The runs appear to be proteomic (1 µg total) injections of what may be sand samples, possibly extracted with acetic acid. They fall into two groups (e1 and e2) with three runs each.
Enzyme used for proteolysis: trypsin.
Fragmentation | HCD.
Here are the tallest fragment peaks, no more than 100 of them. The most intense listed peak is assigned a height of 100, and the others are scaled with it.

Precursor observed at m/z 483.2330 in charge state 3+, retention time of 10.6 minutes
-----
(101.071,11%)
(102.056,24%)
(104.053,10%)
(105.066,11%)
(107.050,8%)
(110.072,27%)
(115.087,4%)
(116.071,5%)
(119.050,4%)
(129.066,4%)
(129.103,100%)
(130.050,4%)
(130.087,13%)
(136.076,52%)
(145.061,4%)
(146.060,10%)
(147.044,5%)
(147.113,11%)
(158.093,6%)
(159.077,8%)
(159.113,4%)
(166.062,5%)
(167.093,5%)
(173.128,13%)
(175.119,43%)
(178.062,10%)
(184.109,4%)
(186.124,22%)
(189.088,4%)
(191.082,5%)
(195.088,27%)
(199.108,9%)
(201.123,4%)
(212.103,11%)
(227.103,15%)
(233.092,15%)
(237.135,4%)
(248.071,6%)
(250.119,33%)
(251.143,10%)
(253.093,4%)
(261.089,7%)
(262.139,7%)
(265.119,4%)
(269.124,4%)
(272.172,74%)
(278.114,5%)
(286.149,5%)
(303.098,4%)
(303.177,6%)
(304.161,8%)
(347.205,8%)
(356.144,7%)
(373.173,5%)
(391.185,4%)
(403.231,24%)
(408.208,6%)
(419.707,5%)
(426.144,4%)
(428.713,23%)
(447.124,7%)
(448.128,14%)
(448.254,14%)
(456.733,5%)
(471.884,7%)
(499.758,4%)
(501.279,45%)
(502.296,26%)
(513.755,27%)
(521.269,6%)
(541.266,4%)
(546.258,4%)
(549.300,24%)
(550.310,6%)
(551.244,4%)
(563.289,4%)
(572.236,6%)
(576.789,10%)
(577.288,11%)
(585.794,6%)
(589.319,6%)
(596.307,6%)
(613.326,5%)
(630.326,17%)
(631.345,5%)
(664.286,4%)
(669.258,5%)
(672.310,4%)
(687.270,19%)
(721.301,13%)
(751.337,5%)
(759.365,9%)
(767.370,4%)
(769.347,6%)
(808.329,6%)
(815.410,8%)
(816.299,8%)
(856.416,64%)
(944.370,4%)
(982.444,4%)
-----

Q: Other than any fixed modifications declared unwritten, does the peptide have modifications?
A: Modifications to report: none.

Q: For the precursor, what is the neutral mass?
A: With 1.00728 as the proton mass, (m/z − 1.00728) × 3 = 1446.677 Da.

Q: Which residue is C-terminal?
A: It is arginine (R).

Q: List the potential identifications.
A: NYEGKPEEPTQR [secure, 99%]

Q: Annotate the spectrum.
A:
- 175.119: y1
- 303.177: y2
- 501.279: y4
- 251.143: y4++
- 630.326: y5
- 759.365: y6
- 856.416: y7
- 428.713: y7++
- 521.269: y9++
- 585.794: y10++
- 278.114: b2
- 158.093: y1-NH3
- 286.149: y2-NH3
- 419.707: y7-H2O++
- 576.789: y10-H2O++
- 261.089: b2-NH3
- 250.119: a2
- 356.144: int. PEE
- 101.071: Q immonium
- 102.056: E immonium
- 136.076: Y immonium
- 577.288: y10-H2O++ iso1

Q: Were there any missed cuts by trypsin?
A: No site was missed.